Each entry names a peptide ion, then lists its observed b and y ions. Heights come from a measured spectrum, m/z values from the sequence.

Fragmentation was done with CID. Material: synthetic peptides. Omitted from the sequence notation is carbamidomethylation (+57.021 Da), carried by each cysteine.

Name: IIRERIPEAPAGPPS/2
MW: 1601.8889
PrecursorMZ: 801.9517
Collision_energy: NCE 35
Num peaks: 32
227.175 6 b2
300.155 569 y3
357.177 193 y4
383.277 233 b3
428.214 37 y5
504.303 294 b8++
512.319 461 b4
525.267 674 y6
539.822 147 b9++
546.296 35 y11++
588.348 95 b10++
596.304 999 y7
623.867 294 b11++
652.378 872 b12++
668.420 416 b5
688.868 273 y13++
700.904 587 b13++
725.346 18 y8
745.410 526 y14++
749.430 595 b14++
781.504 316 b6
822.399 374 y9
878.557 111 b7
935.483 153 y10
1007.600 990 b8
1078.637 199 b9
1091.584 628 y11
1175.690 16 b10
1220.627 197 y12
1246.727 24 b11
1303.748 67 b12
1400.801 11 b13

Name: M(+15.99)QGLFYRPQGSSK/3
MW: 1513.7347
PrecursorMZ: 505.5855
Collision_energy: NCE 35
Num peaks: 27
147.113 3 y1
189.603 1 y4++
234.145 6 y2
276.101 85 b2
302.158 8 y6++
321.177 2 y3
333.123 37 b3
378.198 6 y4
380.209 48 y7++
446.207 37 b4
456.723 66 b7++
461.741 338 y8++
506.257 1 y5
535.275 283 y9++
569.279 3 b9++
591.817 101 y10++
593.275 13 b5
597.790 4 b10++
603.310 44 y6
620.328 999 y11++
641.306 8 b11++
684.357 100 y12++
684.822 100 b12++
756.339 3 b6
759.411 3 y7
912.440 6 b7
1069.542 1 y9

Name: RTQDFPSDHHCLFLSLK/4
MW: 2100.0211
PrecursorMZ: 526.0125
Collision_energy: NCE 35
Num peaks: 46
193.611 1 b3++
251.124 11 b4++
258.156 17 b2
260.197 3 y2
304.194 3 y5++
324.659 20 b5++
347.229 9 y3
360.736 2 y6++
373.185 14 b6++
385.543 20 y9+++
386.215 27 b3
416.701 6 b7++
460.313 101 y4
461.195 20 b11+++
474.215 13 b8++
485.247 506 y12+++
501.242 637 b4
509.281 68 y8++
534.270 190 y13+++
542.744 9 b9++
572.612 11 y14+++
577.811 62 y9++
585.607 13 b14+++
607.381 39 y5
611.273 20 b10++
614.618 43 b15+++
615.298 16 y15+++
648.310 171 b5
652.312 13 b16+++
678.840 157 y11++
691.289 12 b11++
720.465 17 y6
727.366 999 y12++
745.363 8 b6
747.831 7 b12++
821.365 6 b13++
832.395 4 b7
858.414 6 y14++
877.907 3 b14++
880.496 15 y7
922.443 3 y15++
947.422 5 b8
972.967 1 y16++
977.965 1 b16++
1017.555 5 y8
1154.614 3 y9

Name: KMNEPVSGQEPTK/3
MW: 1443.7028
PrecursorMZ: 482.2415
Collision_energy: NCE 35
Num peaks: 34
147.113 9 y1
173.110 4 y3++
237.632 3 y4++
248.160 3 y2
252.118 14 b4++
260.143 9 b2
300.644 188 b5++
301.661 21 y5++
330.172 50 y6++
345.213 68 y3
350.178 573 b6++
373.688 899 y7++
374.186 899 b3
393.694 201 b7++
422.205 32 b8++
423.222 82 y8++
471.748 102 y9++
474.256 142 y4
486.234 13 b9++
503.228 191 b4
536.269 25 y10++
550.756 57 b10++
593.291 11 y11++
599.282 15 b11++
600.281 445 b5
602.314 139 y5
649.806 94 b12++
659.336 241 y6
699.349 440 b6
746.368 999 y7
786.381 29 b7
843.403 4 b8
845.436 11 y8
942.489 2 y9

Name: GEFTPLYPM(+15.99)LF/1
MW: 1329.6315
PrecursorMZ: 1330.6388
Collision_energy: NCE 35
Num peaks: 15
426.206 13 y3
435.187 4 b4
523.258 999 y4
532.240 14 b5
645.324 22 b6
686.322 291 y5
799.406 5 y6
808.388 607 b7
896.459 823 y7
905.440 22 b8
997.506 158 y8
1052.476 68 b9
1144.575 40 y9
1165.560 397 b10
1273.617 1 y10

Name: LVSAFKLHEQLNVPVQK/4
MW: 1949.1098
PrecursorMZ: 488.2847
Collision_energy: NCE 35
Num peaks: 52
147.113 6 y1
213.160 47 b2
236.150 234 y4++
275.171 7 y2
285.684 14 y5++
299.517 1 b8+++
300.192 4 b3
342.531 7 b9+++
342.706 7 y6++
371.229 6 b4
374.240 41 y3
380.242 5 b7++
385.217 5 b10+++
397.888 2 y10+++
399.248 4 y7++
422.912 20 b11+++
435.582 3 y11+++
460.926 409 b12+++
463.277 3 y8++
471.293 749 y4
478.281 1 y12+++
493.949 20 b13+++
518.297 5 b5
526.300 12 b14+++
527.303 6 y13+++
527.798 9 y9++
550.982 5 y14+++
559.323 8 b15+++
570.361 43 y5
577.322 13 b10++
579.993 353 y15+++
596.328 7 y10++
602.009 14 b16+++
613.016 40 y16+++
633.864 80 b11++
646.392 4 b6
652.870 1 y11++
684.404 44 y6
690.885 999 b12++
740.420 276 b13++
759.476 2 b7
790.451 2 y13++
797.488 3 y7
825.970 1 y14++
838.480 7 b15++
869.486 1 y15++
896.535 1 b8
925.547 1 y8
1025.578 1 b9
1054.589 1 y9
1153.636 1 b10
1191.648 1 y10

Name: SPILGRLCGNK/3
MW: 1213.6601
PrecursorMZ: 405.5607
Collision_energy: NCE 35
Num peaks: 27
131.081 2 y2++
147.113 19 y1
185.092 103 b2
239.608 1 y4++
261.156 4 y2
296.150 4 y5++
298.176 129 b3
312.695 12 b6++
318.177 13 y3
369.237 6 b7++
374.200 15 y6++
402.711 2 y7++
411.260 32 b4
449.252 5 b8++
459.253 999 y8++
468.282 4 b5
478.208 15 y4
515.795 814 y9++
534.785 14 b10++
564.321 105 y10++
591.292 18 y5
624.383 2 b6
737.467 1 b7
804.414 3 y7
897.497 1 b8
917.499 1 y8
954.519 1 b9

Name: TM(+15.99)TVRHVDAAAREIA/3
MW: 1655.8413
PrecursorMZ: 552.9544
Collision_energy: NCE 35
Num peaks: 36
203.139 10 y2
249.090 45 b2
280.164 7 y5++
303.157 16 b5++
332.182 24 y3
350.138 26 b3
351.201 18 y7++
371.687 138 b6++
408.714 20 y8++
421.221 242 b7++
449.206 31 b4
458.248 73 y9++
478.735 413 b8++
488.283 82 y4
514.253 266 b9++
526.778 143 y10++
559.320 131 y5
585.290 31 b11++
604.828 77 y11++
605.308 112 b5
630.357 196 y6
654.363 146 y12++
663.341 29 b12++
701.394 355 y7
704.886 999 y13++
727.862 63 b13++
742.366 255 b6
778.404 35 y14++
784.404 96 b14++
816.421 498 y8
841.435 14 b7
915.489 62 y9
956.462 8 b8
1027.499 2 b9
1052.548 6 y10
1098.536 1 b10

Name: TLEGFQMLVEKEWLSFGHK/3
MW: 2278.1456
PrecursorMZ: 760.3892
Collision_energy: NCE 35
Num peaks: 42
215.139 62 b2
284.172 15 y2
288.150 25 y5++
341.193 47 y3
344.182 123 b3
401.203 45 b4
437.732 35 y7++
488.262 68 y4
502.253 42 y8++
548.271 51 b5
566.301 93 y9++
575.294 319 y5
630.822 132 y10++
638.834 20 b11++
676.330 56 b6
680.356 164 y11++
688.378 274 y6
703.355 123 b12++
736.898 209 y12++
796.395 56 b13++
802.419 357 y13++
807.371 48 b7
852.937 67 b14++
866.448 756 y14++
874.457 182 y7
896.453 35 b15++
920.455 65 b8
939.982 268 y15++
969.987 999 b16++
1003.500 112 y8
1019.523 62 b9
1067.027 59 b18++
1131.595 50 y9
1148.566 33 b10
1260.637 33 y10
1276.661 39 b11
1359.706 19 y11
1405.703 42 b12
1472.790 7 y12
1591.782 3 b13
1603.830 4 y13
1731.889 1 y14